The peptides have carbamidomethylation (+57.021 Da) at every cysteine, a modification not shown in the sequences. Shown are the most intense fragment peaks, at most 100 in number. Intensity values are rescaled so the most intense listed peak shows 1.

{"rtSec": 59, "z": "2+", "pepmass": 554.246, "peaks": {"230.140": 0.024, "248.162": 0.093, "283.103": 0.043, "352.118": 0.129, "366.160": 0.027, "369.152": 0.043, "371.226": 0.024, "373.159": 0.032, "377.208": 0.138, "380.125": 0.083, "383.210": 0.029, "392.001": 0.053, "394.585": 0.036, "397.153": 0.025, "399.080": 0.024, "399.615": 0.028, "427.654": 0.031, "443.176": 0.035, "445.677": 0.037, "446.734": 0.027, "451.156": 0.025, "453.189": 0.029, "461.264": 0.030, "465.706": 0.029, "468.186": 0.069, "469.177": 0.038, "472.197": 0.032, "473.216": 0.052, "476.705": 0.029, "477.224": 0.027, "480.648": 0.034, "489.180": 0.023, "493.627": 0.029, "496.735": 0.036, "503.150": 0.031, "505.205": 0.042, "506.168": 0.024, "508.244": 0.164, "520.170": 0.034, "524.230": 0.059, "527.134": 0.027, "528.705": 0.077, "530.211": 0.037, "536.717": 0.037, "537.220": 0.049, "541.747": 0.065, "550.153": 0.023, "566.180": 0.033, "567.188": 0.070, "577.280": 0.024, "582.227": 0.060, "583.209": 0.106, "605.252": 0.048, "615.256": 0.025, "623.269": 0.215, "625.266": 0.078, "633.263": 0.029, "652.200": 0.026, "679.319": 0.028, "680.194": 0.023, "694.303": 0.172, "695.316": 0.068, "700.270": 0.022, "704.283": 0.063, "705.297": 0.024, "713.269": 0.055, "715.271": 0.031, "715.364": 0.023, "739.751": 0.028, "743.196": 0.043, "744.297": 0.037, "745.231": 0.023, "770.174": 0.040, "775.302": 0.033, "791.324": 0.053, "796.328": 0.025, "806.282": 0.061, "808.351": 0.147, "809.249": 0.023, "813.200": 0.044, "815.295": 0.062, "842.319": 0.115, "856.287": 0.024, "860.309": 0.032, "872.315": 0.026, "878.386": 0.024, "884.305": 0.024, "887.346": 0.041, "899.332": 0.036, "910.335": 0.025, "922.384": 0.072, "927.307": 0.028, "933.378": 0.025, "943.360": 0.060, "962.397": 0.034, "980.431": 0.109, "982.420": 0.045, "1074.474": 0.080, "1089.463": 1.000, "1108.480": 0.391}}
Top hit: QGNNADMETK (confidence 90%)
Modifications: none; Chemical formula: C42H70N14O19S; Backbone bonds with an ion: 7 of 9; Measured neutral mass: 1106.477 Da; Order not fixed by the main ion series: Q1-G2, T9-K10
Explained peaks:
- 248.16: y2
- 283.10: b3-NH3
- 377.21: y3
- 397.15: b4-NH3
- 453.19: y8-NH3^2+
- 468.19: b5-NH3
- 508.24: y4
- 582.23: b6-H2O
- 583.21: b6-NH3
- 605.25: y5-H2O
- 623.27: y5
- 694.30: y6
- 713.27: b7-H2O
- 791.32: y7-NH3
- 808.35: y7
- 842.32: b8-H2O
- 860.31: b8
- 922.38: y8
- 943.36: b9-H2O
- 962.40: y9-NH3

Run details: The sample derives from Flavobacterium johnsoniae. The protease used was trypsin. Analysis was carried out on timsTOF Pro.